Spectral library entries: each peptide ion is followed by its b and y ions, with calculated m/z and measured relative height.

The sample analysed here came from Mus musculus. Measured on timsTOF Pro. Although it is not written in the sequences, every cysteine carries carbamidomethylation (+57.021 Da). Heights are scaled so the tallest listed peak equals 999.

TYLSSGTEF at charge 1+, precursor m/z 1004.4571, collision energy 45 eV
> 540.230 935 (y5)
> 552.266 580 (b5)
> 609.288 774 (b6)
> 627.262 983 (y6)
> 710.336 999 (b7)
> 740.346 741 (y7)
> 839.378 660 (b8)

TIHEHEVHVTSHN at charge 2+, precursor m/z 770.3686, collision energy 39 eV
> 352.198 999 (b3)
> 357.152 97 (y3)
> 458.199 460 (y4)
> 481.241 619 (b4)
> 557.268 477 (y5)
> 618.299 742 (b5)
> 694.327 221 (y6)
> 747.342 495 (b6)
> 793.395 742 (y7)
> 846.410 398 (b7)
> 922.438 575 (y8)
> 983.469 973 (b8)
> 1059.497 628 (y9)
> 1082.538 168 (b9)

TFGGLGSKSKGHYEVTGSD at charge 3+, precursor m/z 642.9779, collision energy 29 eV
> 379.146 999 (y4)
> 725.360 524 (b14(2+))
> 774.894 485 (b15(2+))
> 811.394 718 (y16(2+))
> 825.418 369 (b16(2+))
> 839.905 795 (y17(2+))
> 853.928 485 (b17(2+))
> 897.444 902 (b18(2+))
> 913.439 378 (y18(2+))

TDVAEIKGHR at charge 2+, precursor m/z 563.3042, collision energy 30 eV
> 497.294 999 (y4)
> 610.378 308 (y5)
> 629.314 411 (b6)
> 739.421 233 (y6)
> 810.458 439 (y7)
> 909.526 308 (y8)

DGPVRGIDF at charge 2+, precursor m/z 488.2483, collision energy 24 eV
> 369.177 71 (b4)
> 394.197 86 (y3)
> 451.219 63 (y4)
> 525.278 168 (b5)
> 582.299 120 (b6)
> 607.320 464 (y5)
> 695.383 999 (b7)
> 706.388 337 (y6)
> 803.441 424 (y7)
> 810.410 790 (b8)
> 860.462 114 (y8)

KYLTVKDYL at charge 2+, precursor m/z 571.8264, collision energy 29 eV
> 295.165 292 (y2)
> 405.250 431 (b3)
> 410.192 110 (y3)
> 506.297 103 (b4)
> 538.287 817 (y4)
> 605.366 714 (b5)
> 637.356 309 (y5)
> 733.461 485 (b6)
> 738.403 999 (y6)
> 848.488 199 (b7)
> 851.487 352 (y7)
> 1011.551 302 (b8)
> 1014.551 146 (y8)

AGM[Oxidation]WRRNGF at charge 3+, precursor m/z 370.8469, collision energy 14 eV
> 418.220 400 (y6(2+))
> 462.181 247 (b4)
> 491.737 262 (y7(2+))
> 493.252 310 (y4)
> 520.248 999 (y8(2+))